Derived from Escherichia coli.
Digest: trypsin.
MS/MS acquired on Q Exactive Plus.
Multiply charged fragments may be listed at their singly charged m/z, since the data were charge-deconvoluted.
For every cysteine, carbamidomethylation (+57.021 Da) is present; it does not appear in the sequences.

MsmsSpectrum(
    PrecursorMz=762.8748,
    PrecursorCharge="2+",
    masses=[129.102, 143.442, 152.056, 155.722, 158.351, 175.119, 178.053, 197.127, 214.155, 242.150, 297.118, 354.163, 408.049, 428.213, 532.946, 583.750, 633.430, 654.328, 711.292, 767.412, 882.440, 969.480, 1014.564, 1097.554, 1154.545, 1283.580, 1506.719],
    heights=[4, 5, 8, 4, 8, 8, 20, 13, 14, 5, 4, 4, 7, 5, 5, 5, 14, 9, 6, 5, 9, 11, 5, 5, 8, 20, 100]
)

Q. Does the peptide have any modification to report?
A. No modification to report.

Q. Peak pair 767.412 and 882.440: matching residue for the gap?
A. With a residue mass of 115.027, aspartate (D) matches the gap of 115.028.

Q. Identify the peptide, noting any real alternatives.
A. QLEGQSDLGFAGFR
Reliability: very strong, 99%

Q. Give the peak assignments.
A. y1 (175.119) | a2 (214.155) | b2 (242.150) | b3-NH3 (354.163) | b4 (428.213) | y6 (654.328) | y7 (767.412) | y8 (882.440) | y9 (969.480) | y10 (1097.554) | y11 (1154.545) | y12 (1283.580)